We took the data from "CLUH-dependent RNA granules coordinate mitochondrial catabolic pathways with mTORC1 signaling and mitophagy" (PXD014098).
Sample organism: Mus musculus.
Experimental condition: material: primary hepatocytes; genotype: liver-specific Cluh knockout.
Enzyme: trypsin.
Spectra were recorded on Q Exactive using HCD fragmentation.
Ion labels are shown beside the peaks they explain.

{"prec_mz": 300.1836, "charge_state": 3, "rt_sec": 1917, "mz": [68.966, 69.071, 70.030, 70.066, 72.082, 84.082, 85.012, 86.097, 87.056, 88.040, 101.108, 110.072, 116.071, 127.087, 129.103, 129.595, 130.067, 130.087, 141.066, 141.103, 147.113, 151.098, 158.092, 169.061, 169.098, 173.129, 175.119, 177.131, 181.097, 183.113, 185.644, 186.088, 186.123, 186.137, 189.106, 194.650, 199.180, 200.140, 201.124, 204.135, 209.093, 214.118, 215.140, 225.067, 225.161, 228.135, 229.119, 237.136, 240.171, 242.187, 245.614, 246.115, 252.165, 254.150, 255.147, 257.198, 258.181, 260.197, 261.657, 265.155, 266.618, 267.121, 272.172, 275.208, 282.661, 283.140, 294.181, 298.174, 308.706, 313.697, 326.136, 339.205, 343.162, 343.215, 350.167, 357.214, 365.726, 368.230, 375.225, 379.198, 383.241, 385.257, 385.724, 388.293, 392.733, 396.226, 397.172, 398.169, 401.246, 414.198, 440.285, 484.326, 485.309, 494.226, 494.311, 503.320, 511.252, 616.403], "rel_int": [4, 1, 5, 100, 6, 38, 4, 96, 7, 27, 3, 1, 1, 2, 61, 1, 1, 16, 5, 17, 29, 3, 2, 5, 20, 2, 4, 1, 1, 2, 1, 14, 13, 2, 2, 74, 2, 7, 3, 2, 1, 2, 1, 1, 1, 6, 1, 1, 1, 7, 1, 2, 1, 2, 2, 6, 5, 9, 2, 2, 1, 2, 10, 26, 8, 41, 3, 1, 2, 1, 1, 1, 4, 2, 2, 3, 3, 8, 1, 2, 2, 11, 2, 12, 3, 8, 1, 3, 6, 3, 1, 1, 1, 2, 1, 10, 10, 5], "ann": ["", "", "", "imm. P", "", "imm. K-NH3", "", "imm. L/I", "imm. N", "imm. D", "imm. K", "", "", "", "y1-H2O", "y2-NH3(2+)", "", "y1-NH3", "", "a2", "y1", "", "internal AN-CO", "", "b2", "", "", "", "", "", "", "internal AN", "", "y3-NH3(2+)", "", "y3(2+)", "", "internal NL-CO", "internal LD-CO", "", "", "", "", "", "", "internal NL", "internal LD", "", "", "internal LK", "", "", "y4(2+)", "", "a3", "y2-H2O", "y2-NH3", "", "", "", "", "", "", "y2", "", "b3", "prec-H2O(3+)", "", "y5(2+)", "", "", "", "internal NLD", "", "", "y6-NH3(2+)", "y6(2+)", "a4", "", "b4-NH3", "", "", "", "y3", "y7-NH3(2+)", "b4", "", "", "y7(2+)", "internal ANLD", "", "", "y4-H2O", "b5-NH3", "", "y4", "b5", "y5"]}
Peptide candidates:
#1 PANLDLKK (near certain)
Mods: none | Theoretical neutral mass: 897.5284 Da | Error: +0.7 ppm | Bond coverage: 7 of 7 | Protein: Carbamoyl-phosphate synthase [ammonia], mitochondrial (Cps1, Q8C196) | Protein positions: 834-841 | Measured neutral mass: 897.529 Da | Specificity: one end was not made by the enzyme | Order not fixed by the main ion series: none